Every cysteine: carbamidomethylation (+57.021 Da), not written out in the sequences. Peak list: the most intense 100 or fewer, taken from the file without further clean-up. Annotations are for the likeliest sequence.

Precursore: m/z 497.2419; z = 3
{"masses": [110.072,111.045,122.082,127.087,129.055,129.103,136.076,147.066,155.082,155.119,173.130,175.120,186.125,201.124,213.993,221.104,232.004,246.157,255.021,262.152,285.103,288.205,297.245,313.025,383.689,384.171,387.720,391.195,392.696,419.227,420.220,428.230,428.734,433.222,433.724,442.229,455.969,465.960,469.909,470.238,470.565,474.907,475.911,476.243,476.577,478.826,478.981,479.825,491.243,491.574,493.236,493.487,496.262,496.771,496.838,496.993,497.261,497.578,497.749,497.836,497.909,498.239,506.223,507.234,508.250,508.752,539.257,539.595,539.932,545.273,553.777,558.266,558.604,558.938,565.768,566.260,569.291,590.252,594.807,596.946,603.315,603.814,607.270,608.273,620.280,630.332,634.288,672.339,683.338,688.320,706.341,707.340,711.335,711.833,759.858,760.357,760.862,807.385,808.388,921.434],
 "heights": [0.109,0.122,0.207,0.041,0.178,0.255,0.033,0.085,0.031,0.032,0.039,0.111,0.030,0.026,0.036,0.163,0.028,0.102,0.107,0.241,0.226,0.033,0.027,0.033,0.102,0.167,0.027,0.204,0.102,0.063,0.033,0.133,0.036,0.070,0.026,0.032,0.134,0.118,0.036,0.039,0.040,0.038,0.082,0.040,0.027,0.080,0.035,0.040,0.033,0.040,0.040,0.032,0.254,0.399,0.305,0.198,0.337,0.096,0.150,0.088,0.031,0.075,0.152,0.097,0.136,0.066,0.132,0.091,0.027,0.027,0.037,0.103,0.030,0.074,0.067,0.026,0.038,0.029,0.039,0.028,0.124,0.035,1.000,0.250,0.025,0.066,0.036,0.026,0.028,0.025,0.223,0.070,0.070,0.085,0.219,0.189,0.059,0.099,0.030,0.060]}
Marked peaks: 110.07: immonium H; 173.13: internal-TV-28; 175.12: y1; 186.13: internal-GK; 201.12: internal-TV; 221.10: b2-64; 262.15: y2; 285.10: b2; 383.69: b7-18^2; 384.17: b3; 391.20: y3; 392.70: b7^2; 433.22: b8-18^2; 433.72: b8-18^2 13C; 442.23: b8^2; 475.91: prec-64^3; 476.24: prec-64^3 13C; 476.58: prec-64^3 13C2; 491.24: prec-18^3; 491.57: prec-17^3; 506.22: y4; 553.78: y10^2; 569.29: b5; 590.25: y5-17; 594.81: y11-17^2; 603.32: y11^2; 603.81: y11^2 13C; 607.27: y5; 608.27: y5 13C; 683.34: b6; 706.34: y6; 707.34: y6 13C; 807.39: y7; 808.39: y7 13C; 921.43: y8
ID: M(+15.99)HVGKNTVTDESR, firm, 99%
Modified residues: oxidation on M1 | Formula: C59H100N20O23S | Precursor mass error: +3.2 ppm | Explained intensity: 41% | From protein: Intraflagellar transport protein 70A (IFT70A, Q86WT1) | Protein positions: 639-651 | Observed mass: 1488.704 Da

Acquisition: The sample was taken from Homo sapiens. The protein sample was treated with trypsin for digestion. Ions fragmented via HCD.